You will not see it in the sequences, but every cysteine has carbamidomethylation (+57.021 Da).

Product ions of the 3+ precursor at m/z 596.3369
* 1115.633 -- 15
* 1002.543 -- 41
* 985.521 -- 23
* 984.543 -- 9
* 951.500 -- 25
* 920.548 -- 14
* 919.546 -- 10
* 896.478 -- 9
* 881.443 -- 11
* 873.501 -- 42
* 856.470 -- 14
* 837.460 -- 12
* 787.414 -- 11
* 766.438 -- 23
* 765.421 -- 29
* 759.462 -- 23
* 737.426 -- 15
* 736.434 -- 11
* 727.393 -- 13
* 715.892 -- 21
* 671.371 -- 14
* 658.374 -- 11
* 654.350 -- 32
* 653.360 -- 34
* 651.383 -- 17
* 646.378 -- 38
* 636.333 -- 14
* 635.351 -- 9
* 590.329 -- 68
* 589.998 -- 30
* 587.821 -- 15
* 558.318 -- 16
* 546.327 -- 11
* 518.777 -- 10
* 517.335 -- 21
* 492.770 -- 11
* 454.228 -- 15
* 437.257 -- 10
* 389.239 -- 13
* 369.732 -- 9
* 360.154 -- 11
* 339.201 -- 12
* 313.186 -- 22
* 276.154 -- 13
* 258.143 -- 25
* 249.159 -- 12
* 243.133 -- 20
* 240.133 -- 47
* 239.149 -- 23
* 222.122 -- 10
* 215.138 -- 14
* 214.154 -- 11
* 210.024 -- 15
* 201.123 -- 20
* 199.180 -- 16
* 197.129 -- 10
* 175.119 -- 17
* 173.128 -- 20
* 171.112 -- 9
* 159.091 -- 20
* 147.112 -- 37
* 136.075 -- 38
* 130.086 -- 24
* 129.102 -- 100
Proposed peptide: QKVDSLLENLEKIEK selected as M+1 90%
Modifications: none
Chemical formula: C78H136N20O27
Bonds covered: 12 of 14
Measured neutral mass: 1785.989 Da (M+1 peak)
Labelled peaks:
| m/z | ion |
|---|---|
| 129.102 | y1-H2O |
| 590.329 | p-NH3³⁺ |
| 240.133 | b2-NH3 |
| 873.501 | y7 |
| 1002.543 | y8 |
| 646.378 | y5 |
| 147.112 | y1 |
| 653.360 | b6-H2O |
| 654.350 | b6-NH3 |
| 589.998 | p-H2O³⁺ |
| 765.421 | y13²⁺ |
| 258.143 | y2-H2O |
| 130.086 | y1-NH3 |
| 759.462 | y6 |
| 766.438 | b7-H2O |
| 239.149 | b2-H2O |
| 985.521 | y8-NH3 |
| 517.335 | y4 |
| 715.892 | y12²⁺ |
| 243.133 | internal LE |
| 173.128 | internal SL-CO |
| 201.123 | internal SL |
| 558.318 | y9²⁺ |
| 1115.633 | y9 |
| 454.228 | b4-NH3 |
| 671.371 | b6 |
| 215.138 | internal LE-CO |
| 856.470 | y7-NH3 |
| 389.239 | y3 |
| 276.154 | y2 |
| 339.201 | b3-NH3 |
| 492.770 | y8-H2O²⁺ |
| 658.374 | y11²⁺ |
| 437.257 | y7²⁺ |
| 896.478 | b8-NH3 |
| 984.543 | y8-H2O |

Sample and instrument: organism=Homo sapiens. Conditions of this sample: material: lung tissue; clinical group: lung adenocarcinoma tumor; method: nanoLC-MS/MS, Q Exactive Plus, data-dependent, label-free. Enzyme used for proteolysis: trypsin. Fragmented using HCD.